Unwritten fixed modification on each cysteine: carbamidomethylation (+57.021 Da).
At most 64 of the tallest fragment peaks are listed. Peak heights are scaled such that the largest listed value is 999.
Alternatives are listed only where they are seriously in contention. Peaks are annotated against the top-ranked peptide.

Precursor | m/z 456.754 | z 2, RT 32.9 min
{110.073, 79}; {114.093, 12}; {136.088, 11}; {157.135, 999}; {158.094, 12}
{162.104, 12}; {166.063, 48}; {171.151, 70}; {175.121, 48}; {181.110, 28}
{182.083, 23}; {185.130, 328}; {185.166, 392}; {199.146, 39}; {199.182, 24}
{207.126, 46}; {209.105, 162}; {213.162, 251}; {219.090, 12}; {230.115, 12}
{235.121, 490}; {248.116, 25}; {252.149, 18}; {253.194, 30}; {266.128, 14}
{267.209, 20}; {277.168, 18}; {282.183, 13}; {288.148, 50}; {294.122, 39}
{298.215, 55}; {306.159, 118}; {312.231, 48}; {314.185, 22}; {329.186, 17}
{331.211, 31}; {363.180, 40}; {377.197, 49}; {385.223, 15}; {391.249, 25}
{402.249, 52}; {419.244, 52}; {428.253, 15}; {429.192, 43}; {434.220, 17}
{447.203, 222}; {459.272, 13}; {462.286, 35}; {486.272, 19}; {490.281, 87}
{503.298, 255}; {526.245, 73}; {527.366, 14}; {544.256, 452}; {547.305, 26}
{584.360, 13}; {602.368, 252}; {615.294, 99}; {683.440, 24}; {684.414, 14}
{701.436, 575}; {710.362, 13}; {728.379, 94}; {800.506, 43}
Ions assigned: 182.083 = y1 +Y, 447.203 = y4 +HAG, 544.256 = y5 +P, 615.294 = y6 +A, 728.379 = y7 +I, 185.130 = b2 +AI, 298.215 = b3 +I, 429.192 = y4-H2O, 157.135 = a2, 266.128 = HAG internal, 282.183 = IAP internal, 306.159 = APH internal, 363.180 = PHAG internal, 377.197 = APHA internal, 419.244 = IAPH internal, 110.073 = H immonium
Proposed sequence: AIIAPHAGY (98%)
Chemical formula: C43H65N11O11
Monoisotopic mass: 911.4865 Da
Matched intensity: 43%
Bond coverage: 5 of 8
Taxon: Homo sapiens
Observed mass: 911.493 Da
Order taken from the database: A1-I2, H6-G8

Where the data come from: Source organism: Homo sapiens. Spectra were acquired by HCD fragmentation.